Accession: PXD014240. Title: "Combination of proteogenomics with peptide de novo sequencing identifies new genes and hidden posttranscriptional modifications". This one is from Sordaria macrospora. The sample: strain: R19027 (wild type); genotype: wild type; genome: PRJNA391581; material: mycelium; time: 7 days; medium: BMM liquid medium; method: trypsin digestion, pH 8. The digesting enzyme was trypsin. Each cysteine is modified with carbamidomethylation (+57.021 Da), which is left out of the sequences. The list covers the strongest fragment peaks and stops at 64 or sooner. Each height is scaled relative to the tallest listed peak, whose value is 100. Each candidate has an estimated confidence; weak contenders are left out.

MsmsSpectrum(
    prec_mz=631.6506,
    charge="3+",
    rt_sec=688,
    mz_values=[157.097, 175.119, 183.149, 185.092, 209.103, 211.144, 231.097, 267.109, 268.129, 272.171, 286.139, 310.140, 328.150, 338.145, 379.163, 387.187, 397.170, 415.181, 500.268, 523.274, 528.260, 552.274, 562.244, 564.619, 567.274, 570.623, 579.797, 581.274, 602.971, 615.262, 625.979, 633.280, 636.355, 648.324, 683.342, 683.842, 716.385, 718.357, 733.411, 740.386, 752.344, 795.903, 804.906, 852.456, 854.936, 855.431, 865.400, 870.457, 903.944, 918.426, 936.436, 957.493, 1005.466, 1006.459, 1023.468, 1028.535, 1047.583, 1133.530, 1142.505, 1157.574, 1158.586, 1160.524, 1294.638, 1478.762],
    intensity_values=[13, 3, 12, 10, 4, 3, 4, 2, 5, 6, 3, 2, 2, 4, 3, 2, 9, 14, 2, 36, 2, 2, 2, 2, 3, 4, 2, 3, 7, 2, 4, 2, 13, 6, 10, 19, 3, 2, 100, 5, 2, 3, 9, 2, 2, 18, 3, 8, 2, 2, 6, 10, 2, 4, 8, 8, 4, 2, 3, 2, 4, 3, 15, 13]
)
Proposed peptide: SPTEIAHEASHPIGGHPR 99%
Elemental formula: C81H125N27O26
Mass error: +0.6 ppm
Backbone bonds with an ion: 14 of 17
Protein match: Carboxy-cis,cis-muconate cyclase (SMACR_00654, A0A8S9A0K8)
Location: 70-87
Species: Sordaria macrospora
Peak assignments: 157.097 is a2; 175.119 is y1; 183.149 is int(PI-CO); 185.092 is b2; 209.103 is int(AH); 211.144 is int(PI); 231.097 is int(TE); 267.109 is int(HE); 268.129 is b3-H2O; 272.171 is y2; 286.139 is b3; 310.140 is int(PTE-H2O); 328.150 is int(PTE); 338.145 is int(AHE); 387.187 is a4; 397.170 is b4-H2O; 415.181 is b4; 500.268 is a5; 523.274 is y5; 528.260 is b5; 625.979 is precursor-NH3^3; 636.355 is y6; 683.342 is y13^2; 716.385 is y7-NH3; 718.357 is b7-H2O; 733.411 is y7; 795.903 is y15-NH3^2; 854.936 is y16^2; 865.400 is b8; 870.457 is y8; 918.426 is b9-H2O; 936.436 is b9; 957.493 is y9; 1005.466 is b10-H2O; 1023.468 is b10; 1028.535 is y10; 1142.505 is b11-H2O; 1157.574 is y11; 1160.524 is b11; 1294.638 is y12; 1478.762 is y14